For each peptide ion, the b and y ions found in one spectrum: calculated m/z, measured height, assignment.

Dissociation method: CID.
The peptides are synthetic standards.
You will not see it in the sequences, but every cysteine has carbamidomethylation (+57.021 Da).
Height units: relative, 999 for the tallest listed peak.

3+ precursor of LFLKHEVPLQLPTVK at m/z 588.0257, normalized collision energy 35
174.118:1 = y3++
222.644:1 = y4++
246.181:8 = y2
261.160:85 = b2
279.186:3 = y5++
320.202:3 = b5++
343.216:6 = y6++
347.229:9 = y3
374.244:17 = b3
384.724:61 = b6++
399.758:9 = y7++
444.282:109 = y4
482.784:92 = b8++
497.818:94 = y9++
502.339:21 = b4
539.326:144 = b9++
557.366:153 = y5
562.340:11 = y10++
603.356:43 = b10++
630.869:47 = y11++
639.398:10 = b5
659.898:104 = b11++
685.424:340 = y6
694.917:46 = y12++
751.459:272 = y13++
758.948:10 = b13++
768.440:84 = b6
798.508:99 = y7
808.482:48 = b14++
824.993:46 = y14++
867.509:999 = b7
895.561:557 = y8
964.561:3 = b8
994.630:9 = y9
1077.646:9 = b9
1123.672:2 = y10
1205.704:2 = b10
1260.731:4 = y11
1318.788:1 = b11
1501.910:1 = y13

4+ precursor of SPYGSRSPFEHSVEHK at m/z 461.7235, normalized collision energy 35
147.113:14 = y1
171.432:4 = y4+++
185.092:96 = b2
207.111:2 = y3++
246.129:4 = y6+++
284.172:35 = y2
289.144:2 = y7+++
300.161:26 = y5++
324.659:16 = b6++
338.166:4 = y8+++
348.155:41 = b3
368.175:43 = b7++
368.690:43 = y6++
370.517:5 = y9+++
405.177:12 = b4
413.214:20 = y3
415.860:214 = b11+++
433.212:9 = y7++
444.870:56 = b12+++
451.562:12 = y11+++
480.572:20 = y12+++
490.235:6 = b9++
492.209:19 = b5
499.580:281 = y13+++
512.283:16 = y4
520.907:74 = b14+++
553.934:999 = y14+++
555.272:43 = y9++
566.594:156 = b15+++
586.285:226 = y15+++
598.788:16 = y10++
599.315:55 = y5
623.286:63 = b11++
648.310:8 = b6
666.802:11 = b12++
676.839:18 = y11++
716.336:1 = b13++
720.355:2 = y12++
735.342:5 = b7
736.374:5 = y6
780.857:51 = b14++
830.397:1 = y14++
832.395:1 = b8
849.387:1 = b15++
865.416:1 = y7
979.463:1 = b9
1108.506:2 = b10
1109.537:1 = y9

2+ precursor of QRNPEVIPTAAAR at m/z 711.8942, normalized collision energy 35
246.156:14 = y2
285.167:167 = b2
317.193:32 = y3
350.211:8 = y7++
362.690:12 = b6++
388.230:31 = y4
399.210:219 = b3
419.233:10 = b7++
464.267:17 = y9++
489.278:27 = y5
496.263:12 = b4
512.793:38 = y10++
518.283:19 = b9++
553.801:39 = b10++
586.331:560 = y6
589.320:19 = b11++
625.305:236 = b5
647.865:127 = y12++
699.415:216 = y7
724.374:107 = b6
798.483:355 = y8
837.458:440 = b7
927.526:52 = y9
934.510:7 = b8
1024.579:999 = y10
1035.558:38 = b9
1106.595:46 = b10
1138.621:540 = y11
1177.632:54 = b11
1248.670:159 = b12
1294.723:4 = y12

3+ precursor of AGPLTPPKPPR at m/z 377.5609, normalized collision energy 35
129.066:105 = b2
175.119:8 = y1
185.116:19 = y3++
226.119:25 = b3
249.163:7 = y4++
272.172:5 = y2
297.690:9 = y5++
339.203:34 = b4
346.216:191 = y6++
369.224:68 = y3
381.729:1 = b8++
396.740:143 = y7++
440.250:37 = b5
453.282:123 = y8++
478.782:5 = b10++
497.319:2 = y4
501.808:999 = y9++
530.319:216 = y10++
537.303:3 = b6
594.372:2 = y5
634.356:2 = b7
691.425:4 = y6
762.451:1 = b8
792.473:1 = y7

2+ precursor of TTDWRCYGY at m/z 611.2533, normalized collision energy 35
182.081:107 = y1
203.103:86 = b2
239.103:170 = y2
318.130:58 = b3
402.166:128 = y3
452.692:999 = y6++
492.206:78 = b7++
504.209:88 = b4
510.206:129 = y7++
520.716:630 = b8++
560.729:104 = y8++
562.197:162 = y4
660.310:101 = b5
718.298:188 = y5
820.341:109 = b6
904.377:254 = y6
983.404:411 = b7
1019.404:492 = y7
1040.425:305 = b8
1120.452:15 = y8

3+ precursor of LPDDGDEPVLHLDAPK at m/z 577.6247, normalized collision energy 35
211.144:79 = b2
244.166:66 = y2
272.160:1 = y5++
315.203:276 = y3
326.171:44 = b3
340.690:121 = y6++
397.232:162 = y7++
430.230:82 = y4
441.198:81 = b4
446.766:18 = y8++
495.293:403 = y9++
498.219:16 = b5
543.314:203 = y5
559.814:325 = y10++
594.780:141 = b11++
613.246:237 = b6
617.327:52 = y11++
645.838:228 = y12++
651.322:46 = b12++
680.373:331 = y6
703.352:267 = y13++
708.836:611 = b13++
742.289:237 = b7
744.354:143 = b14++
760.865:999 = y14++
792.881:27 = b15++
793.457:220 = y7
809.391:858 = y15++
839.342:31 = b8
892.525:24 = y8
938.410:183 = b9
989.578:86 = y9
1051.494:55 = b10
1118.620:23 = y10
1188.553:6 = b11
1233.647:1 = y11
1301.637:1 = b12
1405.696:1 = y13

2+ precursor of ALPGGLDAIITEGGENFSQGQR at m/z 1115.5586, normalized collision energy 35
339.203:1 = b4
360.199:15 = y3
396.224:4 = b5
488.258:17 = y4
509.308:8 = b6
575.290:49 = y5
624.335:22 = b7
655.292:1 = y12++
695.372:25 = b8
711.834:1 = y13++
722.358:30 = y6
768.376:2 = y14++
803.895:1 = y15++
808.456:85 = b9
836.401:47 = y7
861.408:1 = y16++
921.540:79 = b10
946.461:5 = y18++
965.444:25 = y8
1022.465:86 = y9
1022.588:86 = b11
1023.498:999 = y20++
1079.486:195 = y10
1151.631:45 = b12
1208.529:81 = y11
1208.652:81 = b13
1265.674:12 = b14
1309.577:191 = y12
1394.716:25 = b15
1422.661:160 = y13
1508.759:17 = b16
1535.745:35 = y14
1606.782:37 = y15
1655.828:23 = b17
1721.809:19 = y16
1742.859:7 = b18
1834.893:3 = y17
1870.918:14 = b19
1891.914:1 = y18
1927.940:4 = b20
1948.936:4 = y19

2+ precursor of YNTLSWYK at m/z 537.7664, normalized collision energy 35
278.114:488 = b2
292.147:12 = y4++
310.176:85 = y2
379.161:139 = b3
399.213:11 = y6++
456.235:33 = y7++
492.245:82 = b4
496.255:105 = y3
579.277:28 = b5
583.287:424 = y4
696.372:320 = y5
765.357:24 = b6
797.419:999 = y6
911.462:134 = y7
928.420:56 = b7

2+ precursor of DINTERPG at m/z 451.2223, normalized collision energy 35
173.092:144 = y2
229.118:437 = b2
329.193:262 = y3
337.167:216 = y6++
343.161:187 = b3
365.180:13 = b6++
413.706:189 = b7++
444.209:355 = b4
458.236:261 = y4
559.283:304 = y5
573.251:113 = b5
673.326:999 = y6
729.353:171 = b6
786.410:2 = y7

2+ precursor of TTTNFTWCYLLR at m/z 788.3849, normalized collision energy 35
288.203:127 = y2
304.150:10 = b3
401.287:160 = y3
418.193:60 = b4
506.258:9 = y7++
564.350:252 = y4
565.262:237 = b5
579.792:26 = y8++
636.813:29 = y9++
666.309:84 = b6
687.337:619 = y10++
724.381:579 = y5
737.861:56 = y11++
852.389:58 = b7
910.460:723 = y6
1011.508:999 = y7
1012.419:480 = b8
1158.576:438 = y8
1175.483:31 = b9
1272.619:203 = y9
1288.567:58 = b10
1373.667:111 = y10
1401.651:48 = b11

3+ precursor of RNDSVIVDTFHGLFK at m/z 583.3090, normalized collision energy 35
204.136:1 = y3++
237.109:10 = b4++
271.151:9 = b2
286.643:9 = b5++
294.181:97 = y2
301.176:62 = y5++
343.185:69 = b6++
374.711:56 = y6++
386.178:76 = b3
392.719:59 = b7++
407.265:39 = y3
425.235:307 = y7++
450.233:15 = b8++
464.287:264 = y4
473.210:161 = b4
482.748:171 = y8++
500.757:87 = b9++
572.279:885 = b5
574.291:127 = b10++
588.824:40 = y10++
601.346:323 = y5
638.358:9 = y11++
642.820:254 = b11++
671.331:178 = b12++
681.874:33 = y12++
685.363:999 = b6
727.873:434 = b13++
739.388:18 = y13++
748.414:283 = y6
784.431:200 = b7
796.409:18 = y14++
801.407:493 = b14++
849.462:251 = y7
899.458:238 = b8
964.489:581 = y8
1000.506:58 = b9
1063.557:247 = y9
1147.574:85 = b10
1176.641:32 = y10
1275.710:1 = y11
1284.633:1 = b11
1341.655:1 = b12
1362.742:1 = y12
1454.739:1 = b13
1477.769:1 = y13

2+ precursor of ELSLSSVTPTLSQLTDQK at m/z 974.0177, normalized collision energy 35
275.171:1 = y2
330.166:7 = b3
390.198:17 = y3
443.250:9 = b4
491.246:42 = y4
517.280:2 = y9++
530.282:15 = b5
604.330:28 = y5
616.330:10 = y11++
617.314:23 = b6
709.380:7 = y13++
716.383:50 = b7
732.389:42 = y6
752.896:23 = y14++
809.438:48 = y15++
817.430:89 = b8
819.421:165 = y7
852.954:69 = y16++
909.496:17 = y17++
914.483:11 = b9
932.505:47 = y8
1015.531:9 = b10
1033.552:23 = y9
1128.615:25 = b11
1130.605:999 = y10
1215.647:20 = b12
1231.653:891 = y11
1330.721:91 = y12
1343.705:14 = b13
1417.753:122 = y13
1456.789:23 = b14
1504.785:84 = y14
1557.837:24 = b15
1617.869:7 = y15
1672.864:22 = b16
1704.901:11 = y16
1800.923:10 = b17

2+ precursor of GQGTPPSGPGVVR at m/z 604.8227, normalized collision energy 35
175.119:5 = y1
186.087:24 = b2
243.109:12 = b3
274.187:35 = y2
336.195:1 = y7++
344.156:212 = b4
373.256:3 = y3
384.722:14 = y8++
430.277:3 = y4
433.248:999 = y9++
441.209:7 = b5
483.772:32 = y10++
512.283:31 = y11++
527.330:23 = y5
538.262:1 = b6
576.312:8 = y12++
584.352:36 = y6
625.294:17 = b7
671.383:15 = y7
682.315:9 = b8
768.436:55 = y8
779.368:1 = b9
836.390:2 = b10
865.489:885 = y9
935.458:31 = b11
966.537:15 = y10
1023.558:68 = y11
1034.526:18 = b12